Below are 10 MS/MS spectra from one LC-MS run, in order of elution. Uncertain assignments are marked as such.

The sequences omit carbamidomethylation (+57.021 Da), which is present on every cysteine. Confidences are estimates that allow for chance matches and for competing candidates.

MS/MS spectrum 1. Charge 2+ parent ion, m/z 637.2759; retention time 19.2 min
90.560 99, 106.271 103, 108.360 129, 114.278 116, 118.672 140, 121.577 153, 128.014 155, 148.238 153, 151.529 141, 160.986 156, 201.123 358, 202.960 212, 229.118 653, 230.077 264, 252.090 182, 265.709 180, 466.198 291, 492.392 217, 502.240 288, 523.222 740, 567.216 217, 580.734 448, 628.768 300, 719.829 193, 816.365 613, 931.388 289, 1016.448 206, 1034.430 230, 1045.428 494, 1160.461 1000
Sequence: IDNDGEQHW[Dioxidation]K - 85%
Labelled peaks: 502.240: y3; 816.365: y6; 931.388: y7; 466.198: y7(2+); 1045.428: y8; 523.222: y8(2+); 1160.461: y9; 580.734: y9(2+); 229.118: b2; 201.123: a2; 628.768: parent-17(2+); 230.077: internal DN

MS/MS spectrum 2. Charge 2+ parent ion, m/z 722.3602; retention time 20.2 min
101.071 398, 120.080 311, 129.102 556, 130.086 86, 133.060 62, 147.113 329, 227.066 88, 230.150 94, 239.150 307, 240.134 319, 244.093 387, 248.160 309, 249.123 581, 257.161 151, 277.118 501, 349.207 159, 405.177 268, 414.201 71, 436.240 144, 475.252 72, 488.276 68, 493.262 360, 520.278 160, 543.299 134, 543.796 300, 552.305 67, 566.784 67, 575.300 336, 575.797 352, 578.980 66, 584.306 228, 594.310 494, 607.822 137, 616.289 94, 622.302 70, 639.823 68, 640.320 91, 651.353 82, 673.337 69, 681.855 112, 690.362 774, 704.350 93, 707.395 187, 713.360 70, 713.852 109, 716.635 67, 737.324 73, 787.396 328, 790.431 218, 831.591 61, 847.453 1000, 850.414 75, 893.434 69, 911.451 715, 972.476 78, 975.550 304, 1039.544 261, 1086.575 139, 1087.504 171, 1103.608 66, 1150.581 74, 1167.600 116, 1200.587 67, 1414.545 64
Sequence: FEQKGM[Dioxidation]ITGATTK - 85%
Labelled peaks: 147.113: y1; 248.160: y2; 349.207: y3; 911.451: y9; 1039.544: y10; 520.278: y10(2+); 1167.600: y11; 584.306: y11(2+); 277.118: b2; 405.177: b3; 129.102: y1-18; 130.086: y1-17; 230.150: y2-18; 893.434: y9-18; 1150.581: y11-17; 575.300: y11-18(2+); 575.797: y11-17(2+); 639.823: y12-18(2+); 249.123: a2; 713.360: parent-18(2+); 713.852: parent-17(2+); 101.071: imm(Q); 120.080: imm(F); 640.320: y12-18(2+) 13C

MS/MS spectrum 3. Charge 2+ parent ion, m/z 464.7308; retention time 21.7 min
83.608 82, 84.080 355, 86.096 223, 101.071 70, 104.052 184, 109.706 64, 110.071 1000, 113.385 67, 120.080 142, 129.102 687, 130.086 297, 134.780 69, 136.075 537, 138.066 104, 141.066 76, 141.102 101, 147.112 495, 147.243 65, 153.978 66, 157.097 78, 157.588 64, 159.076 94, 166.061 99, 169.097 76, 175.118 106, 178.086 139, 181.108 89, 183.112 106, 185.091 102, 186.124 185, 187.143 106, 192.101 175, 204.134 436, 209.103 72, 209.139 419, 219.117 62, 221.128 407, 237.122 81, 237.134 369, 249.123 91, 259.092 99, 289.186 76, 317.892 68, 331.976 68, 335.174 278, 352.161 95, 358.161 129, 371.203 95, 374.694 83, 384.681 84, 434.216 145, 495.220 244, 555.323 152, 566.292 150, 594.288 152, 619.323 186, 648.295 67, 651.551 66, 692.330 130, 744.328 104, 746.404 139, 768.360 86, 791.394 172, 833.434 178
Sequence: HVDE[Methyl]VMGK - 85%
Labelled peaks: 147.112: y1; 204.134: y2; 335.174: y3; 692.330: y6; 791.394: y7; 237.134: b2; 352.161: b3; 495.220: b4; 594.288: b5; 129.102: y1-18; 130.086: y1-17; 186.124: y2-18; 209.139: a2; 566.292: a5; 358.161: internal VDE[Methyl]; 84.080: imm(K-17); 104.052: imm(M); 110.071: imm(H)

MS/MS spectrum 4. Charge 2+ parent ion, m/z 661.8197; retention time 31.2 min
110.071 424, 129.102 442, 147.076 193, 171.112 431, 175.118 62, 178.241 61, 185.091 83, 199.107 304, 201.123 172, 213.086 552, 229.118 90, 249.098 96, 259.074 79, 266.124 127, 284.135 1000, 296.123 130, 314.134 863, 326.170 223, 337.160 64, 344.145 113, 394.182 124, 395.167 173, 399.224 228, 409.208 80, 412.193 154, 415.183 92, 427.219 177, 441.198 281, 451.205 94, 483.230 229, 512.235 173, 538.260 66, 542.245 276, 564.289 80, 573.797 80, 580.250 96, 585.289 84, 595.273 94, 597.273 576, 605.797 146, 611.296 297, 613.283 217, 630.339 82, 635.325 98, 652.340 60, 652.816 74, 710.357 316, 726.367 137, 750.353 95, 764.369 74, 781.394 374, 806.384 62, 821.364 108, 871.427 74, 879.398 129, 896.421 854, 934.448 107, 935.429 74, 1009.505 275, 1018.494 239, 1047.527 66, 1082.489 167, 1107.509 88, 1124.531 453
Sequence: TPDLDAINAQHQ - 99%
Labelled peaks: 147.076: y1; 284.135: y2; 412.193: y3; 483.230: y4; 597.273: y5; 710.357: y6; 781.394: y7; 896.421: y8; 1009.505: y9; 1124.531: y10; 611.296: y11(2+); 199.107: b2; 314.134: b3; 427.219: b4; 542.245: b5; 613.283: b6; 726.367: b7; 266.124: y2-18; 394.182: y3-18; 395.167: y3-17; 580.250: y5-17; 764.369: y7-17; 879.398: y8-17; 1107.509: y10-17; 296.123: b3-18; 409.208: b4-18; 595.273: b6-18; 171.112: a2; 399.224: a4; 585.289: a6; 652.816: parent-18(2+); 185.091: internal PD-28; 201.123: internal DL-28; 213.086: internal PD; 229.118: internal DL; 326.170: internal PDL; 337.160: internal AQH; 344.145: internal DLD; 415.183: internal DLDA; 441.198: internal PDLD; 451.205: internal NAQH; 512.235: internal PDLDA; 110.071: imm(H)

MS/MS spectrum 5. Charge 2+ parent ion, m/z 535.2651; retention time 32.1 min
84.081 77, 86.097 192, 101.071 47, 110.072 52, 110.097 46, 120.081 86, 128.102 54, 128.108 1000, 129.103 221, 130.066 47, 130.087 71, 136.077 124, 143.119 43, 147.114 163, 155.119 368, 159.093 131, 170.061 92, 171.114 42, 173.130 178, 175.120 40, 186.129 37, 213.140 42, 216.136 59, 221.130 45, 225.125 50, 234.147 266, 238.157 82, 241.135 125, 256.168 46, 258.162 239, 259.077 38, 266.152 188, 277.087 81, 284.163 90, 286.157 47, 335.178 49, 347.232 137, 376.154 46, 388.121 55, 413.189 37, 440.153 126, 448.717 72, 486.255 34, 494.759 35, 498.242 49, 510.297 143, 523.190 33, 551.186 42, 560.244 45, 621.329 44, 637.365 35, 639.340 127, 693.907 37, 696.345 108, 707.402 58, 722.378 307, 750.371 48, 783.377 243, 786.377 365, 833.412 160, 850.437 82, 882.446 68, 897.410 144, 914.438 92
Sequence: [Acetyl]-LQM[Oxidation]EYLSK - 90%
Labelled peaks: 147.114: y1; 234.147: y2; 347.232: y3; 510.297: y4; 639.340: y5; 786.377: y6; 914.438: y7; 284.163: b2; 560.244: b4; 129.103: y1-18; 130.087: y1-17; 216.136: y2-18; 621.329: y5-18; 722.378: y6-64; 850.437: y7-64; 897.410: y7-17; 448.717: y7-18(2+); 266.152: b2-18; 413.189: b3-18; 128.108: a1; 256.168: a2; 259.077: internal M[Oxidation]E-18; 277.087: internal M[Oxidation]E; 440.153: internal M[Oxidation]EY; 84.081: imm(K-17); 86.097: imm(L/I); 101.071: imm(Q); 136.077: imm(Y)

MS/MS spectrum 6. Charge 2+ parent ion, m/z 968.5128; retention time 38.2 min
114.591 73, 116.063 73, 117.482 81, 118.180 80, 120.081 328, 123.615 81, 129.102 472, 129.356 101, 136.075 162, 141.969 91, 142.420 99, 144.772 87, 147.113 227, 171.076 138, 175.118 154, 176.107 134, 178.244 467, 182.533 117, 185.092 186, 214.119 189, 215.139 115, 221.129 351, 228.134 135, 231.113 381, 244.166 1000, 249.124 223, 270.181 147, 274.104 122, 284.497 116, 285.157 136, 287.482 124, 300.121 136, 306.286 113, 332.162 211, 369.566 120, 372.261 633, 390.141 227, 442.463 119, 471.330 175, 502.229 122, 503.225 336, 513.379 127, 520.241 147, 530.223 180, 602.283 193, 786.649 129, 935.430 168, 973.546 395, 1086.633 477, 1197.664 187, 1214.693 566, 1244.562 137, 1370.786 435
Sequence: FTTSEGVQLNGW[Dioxidation]IVKPK - 85%
Labelled peaks: 147.113: y1; 244.166: y2; 372.261: y3; 471.330: y4; 973.546: y8; 1086.633: y9; 1214.693: y10; 1370.786: y12; 249.124: b2; 129.102: y1-18; 1197.664: y10-17; 231.113: b2-18; 332.162: b3-18; 221.129: a2; 228.134: internal VQ; 274.104: internal SEG; 285.157: internal GVQ; 390.141: internal NGW[Dioxidation]; 503.225: internal LNGW[Dioxidation]; 120.081: imm(F)

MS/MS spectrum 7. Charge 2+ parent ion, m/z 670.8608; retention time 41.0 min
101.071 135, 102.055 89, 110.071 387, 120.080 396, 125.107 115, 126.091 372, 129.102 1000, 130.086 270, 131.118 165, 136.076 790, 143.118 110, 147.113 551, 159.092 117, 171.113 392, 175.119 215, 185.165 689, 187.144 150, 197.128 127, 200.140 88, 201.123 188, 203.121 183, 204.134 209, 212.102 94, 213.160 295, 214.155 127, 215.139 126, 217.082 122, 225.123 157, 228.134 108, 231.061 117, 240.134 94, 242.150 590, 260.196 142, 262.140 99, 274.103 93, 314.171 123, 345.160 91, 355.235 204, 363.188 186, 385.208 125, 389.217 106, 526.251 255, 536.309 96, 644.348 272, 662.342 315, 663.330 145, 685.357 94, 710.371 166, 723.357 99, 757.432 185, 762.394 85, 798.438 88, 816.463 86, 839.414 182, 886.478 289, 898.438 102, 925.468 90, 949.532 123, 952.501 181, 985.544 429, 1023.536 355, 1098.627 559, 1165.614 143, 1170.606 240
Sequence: [Acetyl]-KFAIEAIYTDK - 80%; K[Acetyl]FAIEAIYTDK - 5%
Positional isomers that this scan does not fully resolve.
Labelled peaks, assuming the first: 147.113: y1; 262.140: y2; 363.188: y3; 526.251: y4; 710.371: y6; 839.414: y7; 952.501: y8; 1023.536: y9; 1170.606: y10; 171.113: b1; 389.217: b3; 129.102: y1-18; 130.086: y1-17; 685.357: b6-17; 798.438: b7-17; 143.118: a1; 662.342: parent-17(2+); 314.171: internal AIE; 385.208: internal AIEA; 102.055: imm(E); 120.080: imm(F); 136.076: imm(Y)

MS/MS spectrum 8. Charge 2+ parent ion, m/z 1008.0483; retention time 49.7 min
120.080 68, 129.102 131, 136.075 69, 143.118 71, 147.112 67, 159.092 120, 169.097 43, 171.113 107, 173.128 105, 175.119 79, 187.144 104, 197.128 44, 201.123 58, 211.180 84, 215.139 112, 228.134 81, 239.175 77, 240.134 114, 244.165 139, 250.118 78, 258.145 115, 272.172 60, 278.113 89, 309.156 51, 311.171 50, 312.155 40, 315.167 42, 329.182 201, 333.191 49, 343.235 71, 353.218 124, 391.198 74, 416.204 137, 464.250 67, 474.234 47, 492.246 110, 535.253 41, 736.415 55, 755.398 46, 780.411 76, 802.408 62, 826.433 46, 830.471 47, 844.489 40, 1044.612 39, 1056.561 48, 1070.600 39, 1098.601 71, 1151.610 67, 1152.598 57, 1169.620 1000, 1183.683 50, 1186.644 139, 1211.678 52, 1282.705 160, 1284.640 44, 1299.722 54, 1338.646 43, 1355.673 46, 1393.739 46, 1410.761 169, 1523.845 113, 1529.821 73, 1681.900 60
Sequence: TLNYLQIPVFAHLAW[Oxidation]GR - 65%; TLNYLQIPVFAH[Oxidation]LAWGR - 5%
Positional isomers that this scan does not fully resolve.
Labelled peaks, assuming the first: 175.119: y1; 755.398: y6; 826.433: y7; 1169.620: y10; 1282.705: y11; 1410.761: y12; 1523.845: y13; 215.139: b2; 329.182: b3; 492.246: b4; 416.204: y3-18; 1152.598: y10-17; 1393.739: y12-17; 197.128: b2-18; 311.171: b3-18; 312.155: b3-17; 474.234: b4-18; 187.144: a2; 464.250: a4; 228.134: internal LN; 250.118: internal NY-28; 278.113: internal NY; 391.198: internal LNY; 120.080: imm(F); 136.075: imm(Y); 159.092: imm(W)

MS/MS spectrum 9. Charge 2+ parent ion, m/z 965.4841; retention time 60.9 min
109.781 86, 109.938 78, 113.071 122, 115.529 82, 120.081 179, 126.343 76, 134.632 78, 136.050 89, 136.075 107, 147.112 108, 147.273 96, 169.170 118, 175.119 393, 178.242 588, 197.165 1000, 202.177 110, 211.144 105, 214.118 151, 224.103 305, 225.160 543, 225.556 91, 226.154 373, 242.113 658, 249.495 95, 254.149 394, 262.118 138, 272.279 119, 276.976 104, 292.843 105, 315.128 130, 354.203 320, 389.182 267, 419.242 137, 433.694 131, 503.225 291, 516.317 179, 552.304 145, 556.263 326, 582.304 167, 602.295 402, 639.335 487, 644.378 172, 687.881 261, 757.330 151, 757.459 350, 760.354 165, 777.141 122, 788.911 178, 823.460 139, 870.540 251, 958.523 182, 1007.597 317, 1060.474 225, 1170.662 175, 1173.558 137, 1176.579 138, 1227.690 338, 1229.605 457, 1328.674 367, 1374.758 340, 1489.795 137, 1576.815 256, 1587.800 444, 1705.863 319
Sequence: [Acetyl]-AQFNVVYNEAISYLEK - 85%
Labelled peaks: 147.112: y1; 552.304: y4; 639.335: y5; 823.460: y7; 1229.605: y10; 1328.674: y11; 242.113: b2; 389.182: b3; 503.225: b4; 602.295: b5; 224.103: b2-18; 214.118: a2; 315.128: internal NEA; 120.081: imm(F); 136.075: imm(Y)

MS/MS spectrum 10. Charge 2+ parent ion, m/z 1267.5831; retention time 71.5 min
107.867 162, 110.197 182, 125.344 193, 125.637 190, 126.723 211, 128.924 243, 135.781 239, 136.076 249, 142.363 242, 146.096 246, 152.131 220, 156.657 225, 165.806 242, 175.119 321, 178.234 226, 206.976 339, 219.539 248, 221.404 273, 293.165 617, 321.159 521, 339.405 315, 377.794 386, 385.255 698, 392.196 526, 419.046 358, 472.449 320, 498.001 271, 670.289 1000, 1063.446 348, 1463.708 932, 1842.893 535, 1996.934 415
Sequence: [Delta:H(2)C(2)]-FFAYDLQCPNCFDFNALPIR - 40%
Labelled peaks: 175.119: y1; 385.255: y3; 1463.708: y12; 321.159: b2; 392.196: b3; 670.289: b5; 146.096: a1; 293.165: a2; 136.076: imm(Y)

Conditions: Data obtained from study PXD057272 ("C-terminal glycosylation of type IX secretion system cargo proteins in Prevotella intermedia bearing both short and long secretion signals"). Sample organism: Prevotella intermedia ATCC 25611 = DSM 20706. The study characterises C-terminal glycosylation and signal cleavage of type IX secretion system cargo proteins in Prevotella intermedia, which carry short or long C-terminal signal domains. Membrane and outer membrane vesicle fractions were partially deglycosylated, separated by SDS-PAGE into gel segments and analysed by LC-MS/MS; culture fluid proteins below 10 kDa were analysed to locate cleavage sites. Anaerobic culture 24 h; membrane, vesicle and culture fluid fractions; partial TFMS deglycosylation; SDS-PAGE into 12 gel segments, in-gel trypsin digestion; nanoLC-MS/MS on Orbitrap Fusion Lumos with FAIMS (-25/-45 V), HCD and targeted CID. Sample details: strain: ATCC 25611; medium: brain-heart infusion and tryptic soy broth with hemin, vitamin K and cysteine; time: 24 h growth. Digestion enzyme: trypsin. Instrument | Orbitrap Fusion Lumos.